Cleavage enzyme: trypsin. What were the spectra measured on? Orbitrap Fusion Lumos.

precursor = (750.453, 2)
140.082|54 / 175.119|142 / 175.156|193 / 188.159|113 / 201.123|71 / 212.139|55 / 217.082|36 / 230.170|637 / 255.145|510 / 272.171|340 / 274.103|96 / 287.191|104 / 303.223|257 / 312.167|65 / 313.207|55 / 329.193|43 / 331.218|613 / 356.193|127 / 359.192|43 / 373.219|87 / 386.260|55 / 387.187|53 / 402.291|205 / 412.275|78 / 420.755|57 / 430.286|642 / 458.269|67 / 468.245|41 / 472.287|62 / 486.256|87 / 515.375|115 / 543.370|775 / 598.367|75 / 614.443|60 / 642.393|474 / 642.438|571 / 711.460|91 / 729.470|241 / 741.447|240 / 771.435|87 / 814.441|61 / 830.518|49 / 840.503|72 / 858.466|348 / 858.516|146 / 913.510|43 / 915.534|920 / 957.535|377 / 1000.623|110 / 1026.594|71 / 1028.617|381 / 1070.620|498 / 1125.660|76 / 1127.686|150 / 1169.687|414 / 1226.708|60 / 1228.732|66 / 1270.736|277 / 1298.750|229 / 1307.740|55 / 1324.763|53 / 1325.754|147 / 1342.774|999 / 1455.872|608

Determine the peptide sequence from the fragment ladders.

The precursor appears at m/z 750.453 with charge 2+; its neutral mass is 1498.891 Da.

The y ladder begins at 19.018 (water plus a proton) and is read from the C-terminus:
y1 175.119: +156.101 = R
y2 272.171: +97.052 = P
y3 373.219: +101.048 = T
y4 472.287: +99.068 = V
y6 642.393: +170.106 = a gap that may be A + V, or G + L/I (this step gives no order)
y7 771.435: +129.042 = E
y8 858.466: +87.031 = S
y9 957.535: +99.069 = V
y10 1070.620: +113.085 = L/I
y11 1169.687: +99.067 = V
What is left from the last y ion to MH+: 330.21 = T with the terminal +229.16

b series (read from the N-terminus; start 1.007, a proton):
b1 331.218: +330.211 = T with the terminal +229.16
b2 430.286: +99.068 = V
b3 543.370: +113.084 = L/I
b4 642.438: +99.068 = V
b5 729.470: +87.032 = S
b6 858.516: +129.046 = E
b7 915.534: +57.018 = G
b8 1028.617: +113.083 = L/I
b9 1127.686: +99.069 = V
b10 1228.732: +101.046 = T
From the final b ion to the whole peptide (MH+ minus water): 253.16 = a gap that may be P + R (this step gives no order)

The matching sequence is (+229.16)-TVLVSEGIVTPR, which has a calculated mass of 1498.892 Da. These steps cannot tell L from I.

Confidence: very strong
Labelled peaks: 175.119: y1; 201.123: internal VT; 217.082: internal SE; 230.170: whole tag; 255.145: y2-NH3; 272.171: y2; 274.103: internal SEG; 303.223: a1; 331.218: b1; 356.193: y3-NH3; 373.219: y3; 387.187: internal SEGI; 402.291: a2; 412.275: b2-H2O; 430.286: b2; 472.287: y4; 515.375: a3; 543.370: b3; 614.443: a4; 642.393: y6; 642.438: b4; 711.460: b5-H2O; 729.470: b5; 741.447: precursor-H2O(2+); 771.435: y7; 830.518: a6; 840.503: b6-H2O; 858.466: y8; 858.516: b6; 915.534: b7; 957.535: y9; 1000.623: a8; 1028.617: b8; 1070.620: y10; 1127.686: b9; 1169.687: y11; 1228.732: b10